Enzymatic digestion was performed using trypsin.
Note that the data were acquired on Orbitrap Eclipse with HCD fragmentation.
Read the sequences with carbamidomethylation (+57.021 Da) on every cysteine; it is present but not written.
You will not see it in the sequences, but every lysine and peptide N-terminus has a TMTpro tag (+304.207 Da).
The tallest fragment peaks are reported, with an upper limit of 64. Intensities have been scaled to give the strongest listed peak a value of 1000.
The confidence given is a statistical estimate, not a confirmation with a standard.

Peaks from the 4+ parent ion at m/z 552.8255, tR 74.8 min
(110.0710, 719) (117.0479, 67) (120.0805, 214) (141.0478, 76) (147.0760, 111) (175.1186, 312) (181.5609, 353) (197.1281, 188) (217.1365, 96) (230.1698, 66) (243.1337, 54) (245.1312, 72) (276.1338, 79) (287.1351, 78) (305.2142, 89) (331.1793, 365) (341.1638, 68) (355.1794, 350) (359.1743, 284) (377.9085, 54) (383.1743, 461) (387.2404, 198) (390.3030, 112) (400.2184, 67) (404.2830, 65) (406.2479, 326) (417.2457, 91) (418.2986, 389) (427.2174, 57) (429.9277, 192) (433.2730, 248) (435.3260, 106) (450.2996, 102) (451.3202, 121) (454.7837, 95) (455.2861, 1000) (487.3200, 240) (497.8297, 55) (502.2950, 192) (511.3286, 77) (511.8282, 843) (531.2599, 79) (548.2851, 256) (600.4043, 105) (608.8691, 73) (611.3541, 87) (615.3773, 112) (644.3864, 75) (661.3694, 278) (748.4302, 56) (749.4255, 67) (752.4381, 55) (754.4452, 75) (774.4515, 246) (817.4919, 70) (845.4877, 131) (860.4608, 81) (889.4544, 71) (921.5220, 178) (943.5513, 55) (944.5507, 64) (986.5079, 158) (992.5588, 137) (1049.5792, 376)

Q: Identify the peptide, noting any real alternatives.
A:
* KGDIHGAFLIMLER, 99%

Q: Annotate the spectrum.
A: 175.1186 y1; 417.2457 y3; 548.2851 y4; 661.3694 y5; 774.4515 y6; 921.5220 y7; 992.5588 y8; 1049.5792 y9; 455.2861 b3++; 511.8282 b4++; 387.2404 b5+++; 608.8691 b6++; 406.2479 b6+++; 644.3864 b7++; 429.9277 b7+++; 287.1351 y2-NH3; 400.2184 y3-NH3; 531.2599 y4-NH3; 944.5507 b12-NH3++; 217.1365 int(IM-CO); 243.1337 int(LE); 245.1312 int(IM); 276.1338 int(GAF); 110.0710 H immonium; 120.0805 F immonium; 305.2142 intact tag

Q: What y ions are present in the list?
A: y1, y3, y4, y5, y6, y7, y8 and y9.